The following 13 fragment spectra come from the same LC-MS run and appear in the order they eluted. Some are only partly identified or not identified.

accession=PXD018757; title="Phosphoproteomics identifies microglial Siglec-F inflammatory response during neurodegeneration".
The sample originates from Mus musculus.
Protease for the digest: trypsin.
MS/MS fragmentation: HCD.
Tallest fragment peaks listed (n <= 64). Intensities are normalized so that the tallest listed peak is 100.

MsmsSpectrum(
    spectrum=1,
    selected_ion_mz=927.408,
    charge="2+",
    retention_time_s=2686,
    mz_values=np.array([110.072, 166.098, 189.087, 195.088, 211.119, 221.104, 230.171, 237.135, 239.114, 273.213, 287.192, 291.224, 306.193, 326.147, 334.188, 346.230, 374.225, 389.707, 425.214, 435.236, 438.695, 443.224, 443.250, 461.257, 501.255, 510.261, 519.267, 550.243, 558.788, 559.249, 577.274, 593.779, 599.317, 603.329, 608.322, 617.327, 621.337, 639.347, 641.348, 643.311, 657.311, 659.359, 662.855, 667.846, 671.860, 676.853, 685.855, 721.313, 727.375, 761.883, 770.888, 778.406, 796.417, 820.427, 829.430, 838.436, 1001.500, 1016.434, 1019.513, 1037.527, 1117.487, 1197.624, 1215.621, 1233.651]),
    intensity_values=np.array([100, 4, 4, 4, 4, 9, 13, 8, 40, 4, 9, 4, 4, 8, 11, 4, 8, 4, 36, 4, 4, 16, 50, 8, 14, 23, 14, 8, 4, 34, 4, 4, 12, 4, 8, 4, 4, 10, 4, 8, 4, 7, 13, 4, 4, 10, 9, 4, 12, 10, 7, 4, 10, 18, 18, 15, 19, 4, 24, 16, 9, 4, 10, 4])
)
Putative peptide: [+229.1629]-GSS[+79.9663]PTHSATPVHTS[+79.9663]V [25%]; alternatively [+229.1629]-GSS[+79.9663]PTHSATPVHT[+79.9663]SV [15%]; alternatively [+229.1629]-GSSPTHS[+79.9663]ATPVHTS[+79.9663]V [15%]; alternatively [+229.1629]-GSSPTHSAT[+79.9663]PVHTS[+79.9663]V [10%]; alternatively other [35%]
Assigned peaks (first sequence):
mz,ion
110.072,H immonium
443.250,b3-H3PO4
239.114,internal TH
425.214,y4-H3PO4
559.249,b9-H2O²⁺
1037.527,b9-H3PO4
519.267,b9-H3PO4²⁺
230.171,whole tag
334.188,internal PVH
1215.621,y12-H3PO4
1117.487,b9-H2O
685.855,b12-H3PO4²⁺
221.104,internal TH-H2O
287.192,b1
374.225,b2
326.147,internal THS
237.135,internal VH
621.337,y6-H3PO4
435.236,internal TPVH
1233.651,b11-H3PO4
617.327,b11-H3PO4²⁺
641.348,b5-H3PO4
1016.434,b8-H2O
211.119,internal TH-CO
346.230,a2
657.311,b11-H2O²⁺
778.406,b6-H3PO4
721.313,b5-H2O

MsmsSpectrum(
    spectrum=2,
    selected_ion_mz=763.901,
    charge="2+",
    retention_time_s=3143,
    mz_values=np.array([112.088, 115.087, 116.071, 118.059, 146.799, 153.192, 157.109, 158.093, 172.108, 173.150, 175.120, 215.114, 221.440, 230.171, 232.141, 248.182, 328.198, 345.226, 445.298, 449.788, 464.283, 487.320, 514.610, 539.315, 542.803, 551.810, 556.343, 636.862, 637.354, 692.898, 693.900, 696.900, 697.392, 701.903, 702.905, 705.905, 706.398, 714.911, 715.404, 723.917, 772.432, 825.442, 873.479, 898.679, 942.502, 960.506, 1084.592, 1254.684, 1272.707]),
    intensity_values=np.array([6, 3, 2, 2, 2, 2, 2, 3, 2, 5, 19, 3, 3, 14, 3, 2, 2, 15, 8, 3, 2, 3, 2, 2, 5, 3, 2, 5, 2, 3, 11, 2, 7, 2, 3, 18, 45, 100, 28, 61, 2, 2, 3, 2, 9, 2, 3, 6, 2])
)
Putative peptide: [+229.1629]-TRS[+79.9663]TGQLELGR [90%]; alternatively [+229.1629]-T[+79.9663]RSTGQLELGR [10%]
Chemical formula: C57[13C]4H109N19[15N]O23P
Organism: Mus musculus
Assigned peaks (first sequence):
mz,ion
714.911,precursor-H3PO4²⁺
715.404,y6
175.120,y1
345.226,y3
230.171,whole tag
942.502,y9-H3PO4
112.088,R-NH3 immonium
542.803,b8-H3PO4²⁺
1084.592,b8-H3PO4
232.141,y2
873.479,y8
487.320,b2
158.093,y1-NH3
215.114,y2-NH3
328.198,y3-NH3
556.343,b3-H3PO4
772.432,y7
157.109,y1-H2O

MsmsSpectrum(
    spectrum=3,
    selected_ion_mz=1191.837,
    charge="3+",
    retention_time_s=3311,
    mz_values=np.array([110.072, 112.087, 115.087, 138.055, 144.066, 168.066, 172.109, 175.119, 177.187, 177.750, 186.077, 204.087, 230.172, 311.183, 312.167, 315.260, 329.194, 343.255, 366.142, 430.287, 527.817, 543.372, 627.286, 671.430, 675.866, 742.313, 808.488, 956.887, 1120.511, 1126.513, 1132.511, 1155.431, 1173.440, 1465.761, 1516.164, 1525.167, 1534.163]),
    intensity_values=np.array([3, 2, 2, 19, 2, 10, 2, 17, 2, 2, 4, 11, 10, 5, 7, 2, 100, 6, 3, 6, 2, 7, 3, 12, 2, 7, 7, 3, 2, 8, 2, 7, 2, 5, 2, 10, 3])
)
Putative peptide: [+229.1629]-LSLQHTQQNADGQEDGESERNS[+79.9663]DGS[+79.9663]GDPGR [55%]; alternatively [+229.1629]-LSLQHTQQNADGQEDGES[+79.9663]ERNSDGS[+79.9663]GDPGR [30%]
Organism: Mus musculus
Assigned peaks (first sequence):
mz,ion
329.194,y3
175.119,y1
671.430,b4
230.172,whole tag
312.167,y3-NH3
742.313,y8-H3PO4
543.372,b3
808.488,b5
343.255,b1
430.287,b2
1465.761,b11
311.183,y3-H2O
627.286,y7-H3PO4
110.072,H immonium
315.260,a1
675.866,b10²⁺
112.087,R-NH3 immonium

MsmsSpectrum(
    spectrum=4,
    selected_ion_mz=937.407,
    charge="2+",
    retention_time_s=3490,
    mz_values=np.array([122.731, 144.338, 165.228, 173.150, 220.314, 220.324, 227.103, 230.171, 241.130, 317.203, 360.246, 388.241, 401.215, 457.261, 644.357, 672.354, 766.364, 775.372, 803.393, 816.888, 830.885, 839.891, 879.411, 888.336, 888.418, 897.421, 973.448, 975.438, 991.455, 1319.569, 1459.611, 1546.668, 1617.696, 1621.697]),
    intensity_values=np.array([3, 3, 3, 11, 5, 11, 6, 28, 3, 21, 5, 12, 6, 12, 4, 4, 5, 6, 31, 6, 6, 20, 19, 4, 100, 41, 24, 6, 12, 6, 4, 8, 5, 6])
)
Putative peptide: [+229.1629]-SAS[+79.9663]SGAEGDVSSEREP [95%]
Chemical formula: C68[13C]4H118N20[15N]O35P
Organism: Mus musculus
Assigned peaks:
mz,ion
888.418,precursor-H3PO4²⁺
803.393,y7
230.171,whole tag
973.448,b9-H3PO4
317.203,b1
388.241,b2
457.261,b3-H3PO4
401.215,y3
830.885,b15-H3PO4²⁺
1319.569,y13
227.103,y2-H2O
975.438,y9
766.364,b14-H3PO4²⁺
360.246,a2
672.354,b6-H3PO4

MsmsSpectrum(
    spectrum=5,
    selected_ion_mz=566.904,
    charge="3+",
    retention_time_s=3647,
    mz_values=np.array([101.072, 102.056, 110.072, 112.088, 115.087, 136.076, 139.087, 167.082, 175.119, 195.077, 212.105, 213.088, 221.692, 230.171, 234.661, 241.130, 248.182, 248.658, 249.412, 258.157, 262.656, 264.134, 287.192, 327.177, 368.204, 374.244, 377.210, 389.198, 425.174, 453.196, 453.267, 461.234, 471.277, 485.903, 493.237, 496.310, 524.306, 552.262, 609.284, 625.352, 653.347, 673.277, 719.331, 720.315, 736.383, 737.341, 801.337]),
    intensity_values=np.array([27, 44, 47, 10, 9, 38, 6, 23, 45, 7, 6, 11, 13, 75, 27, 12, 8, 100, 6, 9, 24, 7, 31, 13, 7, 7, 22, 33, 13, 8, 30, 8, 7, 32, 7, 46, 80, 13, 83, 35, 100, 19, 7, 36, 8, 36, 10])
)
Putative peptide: [+229.1629]-GPS[+79.9663]AEM[+15.9949]QGYM[+15.9949]MR [50%]; alternatively [+229.1629]-GPS[+79.9663]AEM[+15.9949]QGYMM[+15.9949]R [50%]
Organism: Mus musculus
Assigned peaks (first sequence):
mz,ion
653.347,b5-H3PO4
609.284,y5-CH4SO
524.306,b4-H3PO4
230.171,whole tag
175.119,y1
102.056,E immonium
136.076,Y immonium
737.341,y6-CH4SO
389.198,y3-CH4SO
287.192,b1
453.267,b3-H3PO4
101.072,Q immonium
673.277,y5
552.262,y4-CH4SO
112.088,R-NH3 immonium
801.337,y6
453.196,y3

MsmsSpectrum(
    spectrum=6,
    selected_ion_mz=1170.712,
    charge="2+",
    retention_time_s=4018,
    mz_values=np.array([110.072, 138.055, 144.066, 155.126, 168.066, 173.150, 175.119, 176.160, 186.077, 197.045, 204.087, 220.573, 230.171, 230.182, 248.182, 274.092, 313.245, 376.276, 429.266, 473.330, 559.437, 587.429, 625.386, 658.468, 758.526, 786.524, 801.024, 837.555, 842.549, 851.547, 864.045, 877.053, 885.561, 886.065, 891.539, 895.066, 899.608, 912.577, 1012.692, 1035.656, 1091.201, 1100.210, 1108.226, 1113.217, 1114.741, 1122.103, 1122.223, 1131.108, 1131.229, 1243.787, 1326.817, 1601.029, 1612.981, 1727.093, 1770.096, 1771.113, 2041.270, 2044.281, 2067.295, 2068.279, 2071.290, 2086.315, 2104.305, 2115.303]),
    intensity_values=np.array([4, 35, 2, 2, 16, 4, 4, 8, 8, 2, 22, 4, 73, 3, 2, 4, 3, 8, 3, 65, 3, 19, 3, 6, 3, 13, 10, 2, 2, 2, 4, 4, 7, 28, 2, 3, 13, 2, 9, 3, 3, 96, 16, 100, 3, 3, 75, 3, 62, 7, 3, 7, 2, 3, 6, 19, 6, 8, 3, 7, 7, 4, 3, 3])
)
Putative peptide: [+229.1629]-K[+229.1629]AQIITEK[+229.1629]TS[+79.9663]PK[+229.1629] [60%]; alternatively [+229.1629]-K[+229.1629]AQIIT[+79.9663]EK[+229.1629]TSPK[+229.1629] [30%]; alternatively [+229.1629]-K[+229.1629]AQIITEK[+229.1629]T[+79.9663]SPK[+229.1629] [10%]
Organism: Mus musculus
Assigned peaks (first sequence):
mz,ion
230.171,whole tag
473.330,y2
587.429,b1
786.524,b3
899.608,b4
1012.692,b5
376.276,y1
885.561,b10-H3PO4²⁺
1770.096,b10-H3PO4
658.468,b2
559.437,a1
758.526,a3

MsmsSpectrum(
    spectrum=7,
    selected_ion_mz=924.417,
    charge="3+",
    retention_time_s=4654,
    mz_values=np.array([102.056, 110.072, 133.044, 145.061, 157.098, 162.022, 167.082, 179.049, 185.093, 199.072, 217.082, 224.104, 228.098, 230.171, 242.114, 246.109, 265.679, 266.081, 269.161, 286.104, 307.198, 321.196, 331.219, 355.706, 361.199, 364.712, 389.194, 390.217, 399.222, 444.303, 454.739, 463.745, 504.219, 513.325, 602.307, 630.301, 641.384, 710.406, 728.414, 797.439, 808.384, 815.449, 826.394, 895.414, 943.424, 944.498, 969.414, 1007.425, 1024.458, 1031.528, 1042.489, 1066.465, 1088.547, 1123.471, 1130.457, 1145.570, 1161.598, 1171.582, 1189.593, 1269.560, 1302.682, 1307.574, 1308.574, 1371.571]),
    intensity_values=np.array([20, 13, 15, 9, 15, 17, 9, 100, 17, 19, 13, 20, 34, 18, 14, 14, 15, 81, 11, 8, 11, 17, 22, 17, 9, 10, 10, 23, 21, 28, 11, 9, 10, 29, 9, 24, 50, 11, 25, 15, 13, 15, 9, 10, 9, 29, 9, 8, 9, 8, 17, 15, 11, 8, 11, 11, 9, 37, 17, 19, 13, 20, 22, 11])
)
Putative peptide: [+229.1629]-TLS[+79.9663]QSSESGTLPSGPPGHTM[+15.9949]EVSC[+57.0215] [99%]
Chemical formula: C107[13C]4H181N29[15N]O46PS2
Organism: Mus musculus
Assigned peaks:
mz,ion
179.049,y1
266.081,y2
641.384,b4-H3PO4
228.098,internal SGT-H2O
944.498,b7-H3PO4
513.325,b3-H3PO4
444.303,b2
728.414,b5-H3PO4
331.219,b1
1308.574,y13-CH4SO isotope
399.222,internal TLPS
102.056,E immonium
1307.574,y13-CH4SO
224.104,internal PSG-H2O
199.072,internal SE-H2O
1269.560,b10-H2O
230.171,whole tag
185.093,internal PS
1189.593,b10-H3PO4
133.044,C(cam) immonium
815.449,b6-H3PO4
1066.465,y10-CH4SO
157.098,internal PS-CO
242.114,internal PSG
246.109,internal SGT
808.384,b5-H2O
217.082,internal SE
110.072,H immonium
1302.682,b11-H3PO4
1371.571,y13
1130.457,y10
1088.547,b9-H3PO4
895.414,b6-H2O
389.194,internal PPGH
167.082,internal PS-H2O
826.394,b5
969.414,y9-CH4SO
145.061,internal SG
1024.458,b7-H2O
1031.528,b8-H3PO4

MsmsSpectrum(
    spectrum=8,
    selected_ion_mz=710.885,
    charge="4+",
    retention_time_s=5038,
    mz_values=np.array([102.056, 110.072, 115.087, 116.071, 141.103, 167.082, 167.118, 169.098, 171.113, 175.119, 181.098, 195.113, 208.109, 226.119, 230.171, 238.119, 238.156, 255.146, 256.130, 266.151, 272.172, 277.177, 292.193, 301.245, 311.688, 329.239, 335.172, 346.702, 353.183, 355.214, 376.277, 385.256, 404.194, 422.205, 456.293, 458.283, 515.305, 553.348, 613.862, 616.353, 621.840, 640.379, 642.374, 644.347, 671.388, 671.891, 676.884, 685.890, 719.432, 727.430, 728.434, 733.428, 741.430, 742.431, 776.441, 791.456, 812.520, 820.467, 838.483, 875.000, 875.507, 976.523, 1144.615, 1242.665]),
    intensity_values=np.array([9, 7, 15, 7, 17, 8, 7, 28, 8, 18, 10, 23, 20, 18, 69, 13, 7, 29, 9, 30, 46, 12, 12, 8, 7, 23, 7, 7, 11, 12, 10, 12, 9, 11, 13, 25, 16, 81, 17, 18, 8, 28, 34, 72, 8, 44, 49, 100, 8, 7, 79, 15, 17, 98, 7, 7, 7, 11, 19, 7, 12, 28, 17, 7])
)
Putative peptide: [+229.1629]-VEGEPQK[+229.1629]GSLPPASS[+79.9663]PTSPALPR [85%]; alternatively [+229.1629]-VEGEPQK[+229.1629]GSLPPAS[+79.9663]SPTSPALPR [15%]
Chemical formula: C116[13C]8H205N30[15N]2O41P
Organism: Mus musculus
Assigned peaks (first sequence):
mz,ion
685.890,b9²⁺
742.431,b10²⁺
553.348,y5
644.347,b4
230.171,whole tag
676.884,b9-H2O²⁺
272.172,y2
642.374,b8²⁺
266.151,internal PPA
255.146,y2-NH3
169.098,internal PA
640.379,y6
458.283,b2
329.239,b1
195.113,internal PP
838.483,y8
175.119,y1
226.119,internal PQ
616.353,a4
741.430,y7
613.862,b7²⁺
141.103,internal PA-CO
515.305,b3
733.428,b10-H2O²⁺
456.293,y4
238.119,internal PAS-H2O
875.507,b13²⁺ isotope
385.256,y3
277.177,y5²⁺
820.467,y8-H2O
353.183,internal PPAS
256.130,internal PAS
102.056,E immonium
301.245,a1
727.430,internal PQK[+229.1629]GS
875.000,b13²⁺
311.688,y6-H2O²⁺
167.118,internal PP-CO

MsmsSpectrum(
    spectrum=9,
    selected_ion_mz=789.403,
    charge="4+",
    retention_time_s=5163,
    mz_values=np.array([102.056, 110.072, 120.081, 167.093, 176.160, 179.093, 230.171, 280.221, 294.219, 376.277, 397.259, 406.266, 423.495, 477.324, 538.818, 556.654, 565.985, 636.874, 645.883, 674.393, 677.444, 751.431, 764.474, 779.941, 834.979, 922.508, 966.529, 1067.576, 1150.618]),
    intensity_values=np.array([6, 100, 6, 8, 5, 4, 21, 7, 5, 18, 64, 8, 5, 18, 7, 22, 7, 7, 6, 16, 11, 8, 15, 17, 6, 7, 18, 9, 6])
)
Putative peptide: [+229.1629]-K[+229.1629]HS[+79.9663]PGEITGPGGHFM[+15.9949]TSDSSLTK[+229.1629] [98%]
Chemical formula: C125[13C]12H220N32[15N]3O45PS
Organism: Mus musculus
Assigned peaks:
mz,ion
110.072,H immonium
397.259,b3-H3PO4²⁺
230.171,whole tag
966.529,y7
376.277,y1
477.324,y2
779.941,b12-H3PO4²⁺
674.393,b9-H3PO4²⁺
764.474,y5
677.444,y4
1067.576,y8
751.431,b11-H3PO4²⁺
538.818,b6-H3PO4²⁺
102.056,E immonium
120.081,F immonium
645.883,b8-H3PO4²⁺
1150.618,y9-CH4SO
294.219,b1²⁺

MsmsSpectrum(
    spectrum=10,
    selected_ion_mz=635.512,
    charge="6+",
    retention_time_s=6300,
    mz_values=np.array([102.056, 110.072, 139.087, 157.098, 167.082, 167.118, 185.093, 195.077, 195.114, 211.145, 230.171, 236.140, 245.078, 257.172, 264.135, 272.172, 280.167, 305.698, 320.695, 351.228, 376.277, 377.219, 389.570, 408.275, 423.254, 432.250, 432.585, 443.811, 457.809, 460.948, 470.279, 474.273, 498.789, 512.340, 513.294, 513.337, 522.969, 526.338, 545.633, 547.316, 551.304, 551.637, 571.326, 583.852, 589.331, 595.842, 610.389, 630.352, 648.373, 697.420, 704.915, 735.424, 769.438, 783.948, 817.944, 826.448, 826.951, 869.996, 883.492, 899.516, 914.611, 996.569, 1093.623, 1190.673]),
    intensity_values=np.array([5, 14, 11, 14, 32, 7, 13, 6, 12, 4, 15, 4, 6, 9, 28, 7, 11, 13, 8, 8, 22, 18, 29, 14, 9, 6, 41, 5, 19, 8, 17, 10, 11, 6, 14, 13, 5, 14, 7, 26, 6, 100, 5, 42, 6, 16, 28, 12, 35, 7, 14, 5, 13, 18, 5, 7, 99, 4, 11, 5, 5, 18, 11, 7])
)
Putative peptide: [+229.1629]-VK[+229.1629]EVHDELEDLPSPPPPLS[+79.9663]PPPTTSPHK[+229.1629] [98%]
Chemical formula: C161[13C]12H275N37[15N]3O53P
Organism: Mus musculus
Assigned peaks:
mz,ion
551.637,b10³⁺
826.951,b10²⁺
583.852,b6²⁺
432.585,b7³⁺
648.373,b7²⁺
167.082,internal PS-H2O
389.570,b6³⁺
610.389,y3
547.316,y8²⁺
376.277,y1
457.809,b4²⁺
996.569,y7
783.948,y13-H3PO4²⁺
470.279,b8³⁺
595.842,y9²⁺
230.171,whole tag
408.275,b3²⁺
110.072,H immonium
513.294,b9³⁺
704.915,b8²⁺
526.338,b5²⁺
157.098,internal PS-CO
513.337,y2
305.698,y3²⁺
185.093,internal PS
769.438,b9²⁺
630.352,y10-H3PO4²⁺
195.114,internal PP
883.492,b11²⁺
498.789,y7²⁺
1093.623,y8
257.172,y2²⁺
351.228,b5³⁺
1190.673,y9
167.118,internal PP-CO
697.420,y4
589.331,b11³⁺
245.078,internal DE
102.056,E immonium
817.944,b10-H2O²⁺
899.516,y6
735.424,y12-H3PO4²⁺
914.611,b4
211.145,internal LP

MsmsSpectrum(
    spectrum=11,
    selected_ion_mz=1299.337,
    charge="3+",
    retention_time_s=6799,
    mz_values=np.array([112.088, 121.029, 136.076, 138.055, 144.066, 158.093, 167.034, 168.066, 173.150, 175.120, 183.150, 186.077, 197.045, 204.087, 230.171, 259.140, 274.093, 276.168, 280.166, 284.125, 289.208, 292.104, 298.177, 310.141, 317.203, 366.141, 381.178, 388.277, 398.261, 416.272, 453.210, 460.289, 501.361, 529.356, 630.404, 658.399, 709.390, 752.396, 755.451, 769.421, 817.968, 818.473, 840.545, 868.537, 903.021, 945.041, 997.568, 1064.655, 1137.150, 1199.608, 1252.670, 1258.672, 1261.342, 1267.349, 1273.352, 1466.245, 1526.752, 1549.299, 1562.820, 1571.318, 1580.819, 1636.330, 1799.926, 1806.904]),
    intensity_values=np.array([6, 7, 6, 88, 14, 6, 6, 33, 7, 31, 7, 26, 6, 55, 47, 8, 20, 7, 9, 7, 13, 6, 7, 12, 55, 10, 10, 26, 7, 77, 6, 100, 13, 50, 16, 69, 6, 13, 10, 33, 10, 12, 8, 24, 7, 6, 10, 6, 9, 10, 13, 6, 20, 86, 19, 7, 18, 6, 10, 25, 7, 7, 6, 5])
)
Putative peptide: [+229.1629]-SVIEPLPVTPTRDVATS[+79.9663]PISPTENNTTPPDALTR [40%]; alternatively [+229.1629]-SVIEPLPVTPTRDVATSPIS[+79.9663]PTENNTTPPDALTR [35%]; alternatively [+229.1629]-SVIEPLPVTPTRDVAT[+79.9663]SPISPTENNTTPPDALTR [10%]; alternatively other [15%]
Organism: Mus musculus
Assigned peaks (first sequence):
mz,ion
460.289,y4
416.272,b2
658.399,b4
317.203,b1
529.356,b3
230.171,whole tag
769.421,y7
175.120,y1
388.277,a2
868.537,b6
1526.752,y14
630.404,a4
752.396,y7-NH3
501.361,a3
289.208,a1
818.473,b13²⁺ isotope
310.141,internal PPD
1199.608,y11
755.451,b5
381.178,internal PPDA
817.968,b13²⁺
280.166,internal PVT-H2O
259.140,y2-NH3
840.545,a6
284.125,internal PDA
276.168,y2
298.177,internal PVT
398.261,b2-H2O
903.021,b15²⁺
112.088,R-NH3 immonium
1064.655,b8
945.041,b16-NH3²⁺
158.093,y1-NH3
1806.904,y17-NH3

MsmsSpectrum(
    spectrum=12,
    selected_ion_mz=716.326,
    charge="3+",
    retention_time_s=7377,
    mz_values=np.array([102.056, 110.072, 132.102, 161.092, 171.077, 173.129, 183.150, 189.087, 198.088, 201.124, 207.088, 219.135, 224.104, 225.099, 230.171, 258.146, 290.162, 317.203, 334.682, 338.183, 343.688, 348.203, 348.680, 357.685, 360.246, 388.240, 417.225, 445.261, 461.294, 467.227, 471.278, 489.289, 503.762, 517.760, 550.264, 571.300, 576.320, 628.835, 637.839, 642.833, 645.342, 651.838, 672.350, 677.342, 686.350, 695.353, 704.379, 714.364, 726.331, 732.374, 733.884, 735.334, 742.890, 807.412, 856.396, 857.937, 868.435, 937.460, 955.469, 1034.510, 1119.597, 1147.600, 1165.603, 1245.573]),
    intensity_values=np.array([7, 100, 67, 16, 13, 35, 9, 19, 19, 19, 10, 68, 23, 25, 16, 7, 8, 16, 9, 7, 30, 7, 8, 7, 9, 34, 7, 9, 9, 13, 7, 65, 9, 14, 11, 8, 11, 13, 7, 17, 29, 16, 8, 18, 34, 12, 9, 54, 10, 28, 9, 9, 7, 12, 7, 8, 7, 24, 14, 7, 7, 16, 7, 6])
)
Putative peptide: [+229.1629]-SATSSS[+79.9663]PGS[+79.9663]PIHSLETSL [45%]; alternatively [+229.1629]-SATSS[+79.9663]SPGS[+79.9663]PIHSLETSL [20%]; alternatively [+229.1629]-SATSSS[+79.9663]PGSPIHS[+79.9663]LETSL [10%]; alternatively other [25%]
Assigned peaks (first sequence):
mz,ion
110.072,H immonium
219.135,y2
132.102,y1
489.289,b3
388.240,b2
645.342,b5-H2O
732.374,b6-H3PO4
225.099,internal HS
189.087,internal TS
201.124,y2-H2O
317.203,b1
161.092,internal TS-CO
230.171,whole tag
171.077,internal TS-H2O
467.227,internal HSLE
576.320,b4
207.088,internal HS-H2O
360.246,a2
461.294,a3
471.278,b3-H2O
102.056,E immonium
338.183,internal IHS
348.203,internal PIH

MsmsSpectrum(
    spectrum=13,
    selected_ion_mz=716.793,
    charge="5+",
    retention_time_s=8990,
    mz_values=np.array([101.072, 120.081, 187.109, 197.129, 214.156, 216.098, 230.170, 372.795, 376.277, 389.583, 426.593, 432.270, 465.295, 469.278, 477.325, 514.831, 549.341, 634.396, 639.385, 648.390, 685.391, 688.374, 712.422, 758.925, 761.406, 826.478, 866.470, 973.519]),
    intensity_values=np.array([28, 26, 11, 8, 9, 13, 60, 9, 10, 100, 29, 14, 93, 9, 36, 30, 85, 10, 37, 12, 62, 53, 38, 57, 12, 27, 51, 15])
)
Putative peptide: [+229.1629]-K[+229.1629]LGGDVS[+79.9663]PTQIDVSQFGSFK[+229.1629]EDTK[+229.1629] [98%]
Chemical formula: C145[13C]16H260N33[15N]4O51P
Organism: Mus musculus
Assigned peaks:
mz,ion
465.295,b5²⁺
549.341,b7-H3PO4²⁺
685.391,y8²⁺
230.170,whole tag
758.925,y9²⁺
688.374,b9-H2O²⁺
866.470,y11²⁺
712.422,b10-H3PO4²⁺
477.325,y2
514.831,b6²⁺
101.072,Q immonium
826.478,b12-H3PO4²⁺
120.081,F immonium
973.519,y13²⁺
216.098,internal SQ
761.406,b10²⁺
648.390,b9-H3PO4²⁺
187.109,internal VS
376.277,y1